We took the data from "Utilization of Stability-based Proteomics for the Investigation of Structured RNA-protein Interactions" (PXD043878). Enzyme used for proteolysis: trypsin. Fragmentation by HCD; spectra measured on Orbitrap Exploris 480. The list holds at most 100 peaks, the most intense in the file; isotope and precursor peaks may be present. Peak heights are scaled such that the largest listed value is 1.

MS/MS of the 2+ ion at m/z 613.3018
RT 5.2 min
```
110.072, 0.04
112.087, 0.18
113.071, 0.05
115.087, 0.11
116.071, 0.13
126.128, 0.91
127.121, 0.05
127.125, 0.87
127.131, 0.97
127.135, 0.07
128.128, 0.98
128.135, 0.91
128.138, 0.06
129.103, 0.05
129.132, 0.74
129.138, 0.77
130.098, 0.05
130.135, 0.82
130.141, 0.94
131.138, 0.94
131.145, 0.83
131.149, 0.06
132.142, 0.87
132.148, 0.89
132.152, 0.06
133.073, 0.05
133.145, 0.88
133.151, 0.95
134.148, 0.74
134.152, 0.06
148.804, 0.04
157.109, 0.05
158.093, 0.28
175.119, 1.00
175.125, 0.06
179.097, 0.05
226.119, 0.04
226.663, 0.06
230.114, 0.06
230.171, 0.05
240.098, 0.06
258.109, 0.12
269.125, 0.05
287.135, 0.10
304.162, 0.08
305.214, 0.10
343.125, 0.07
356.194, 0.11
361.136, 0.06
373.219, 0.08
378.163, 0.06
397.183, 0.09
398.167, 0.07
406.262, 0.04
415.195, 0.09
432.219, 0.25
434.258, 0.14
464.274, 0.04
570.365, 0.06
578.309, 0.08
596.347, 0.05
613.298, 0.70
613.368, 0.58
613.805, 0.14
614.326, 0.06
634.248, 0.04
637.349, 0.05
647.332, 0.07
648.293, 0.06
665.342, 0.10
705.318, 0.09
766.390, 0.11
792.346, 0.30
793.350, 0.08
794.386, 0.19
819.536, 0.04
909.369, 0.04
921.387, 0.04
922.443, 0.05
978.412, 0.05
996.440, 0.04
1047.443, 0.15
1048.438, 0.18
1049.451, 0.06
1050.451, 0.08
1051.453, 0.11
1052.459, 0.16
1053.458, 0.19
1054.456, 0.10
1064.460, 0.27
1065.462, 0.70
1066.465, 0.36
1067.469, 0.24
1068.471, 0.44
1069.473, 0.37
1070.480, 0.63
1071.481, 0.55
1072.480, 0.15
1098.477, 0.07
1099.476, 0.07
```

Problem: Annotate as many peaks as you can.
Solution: 175.119 = y1, 128.128 = tag reporter, 127.131 = tag reporter, 133.151 = tag reporter, 131.138 = tag reporter, 130.141 = tag reporter, 126.128 = tag reporter, 128.135 = tag reporter, 132.148 = tag reporter, 133.145 = tag reporter, 127.125 = tag reporter, 132.142 = tag reporter, 131.145 = tag reporter, 130.135 = tag reporter, 129.138 = tag reporter, 129.132 = tag reporter, 134.148 = tag reporter, 613.298 = prec++, 792.346 = y7, 158.093 = y1-NH3, 432.219 = y3, 794.386 = b5, 112.087 = imm(R-NH3), 434.258 = b1, 613.805 = prec++ isotope, 766.390 = a5, 665.342 = b4, 287.135 = y2-NH3, 305.214 = intact tag, 415.195 = y3-NH3, 705.318 = y6, 578.309 = b3, 304.162 = y2, 793.350 = y7 isotope, 647.332 = b4-H2O, 127.135 = tag reporter, 131.149 = tag reporter, 134.152 = tag reporter, 128.138 = tag reporter, 132.152 = tag reporter, 361.136 = internal SGSE, 648.293 = y5, 637.349 = a4, 922.443 = b6, 157.109 = y1-H2O, 127.121 = tag reporter, 406.262 = a1

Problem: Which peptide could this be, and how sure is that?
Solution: (tmtpro)-ESGSEQER, very high, 99%

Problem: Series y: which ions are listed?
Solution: y1, y2, y3, y5, y6 and y7.

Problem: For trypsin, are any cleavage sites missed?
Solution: Missed sites: 0.

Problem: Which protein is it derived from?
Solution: Protein RRP5 homolog (PDCD11, Q14690), residues 1475 to 1482.

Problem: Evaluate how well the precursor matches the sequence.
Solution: The mass error is -1.3 ppm, as the calculated m/z is 613.3026.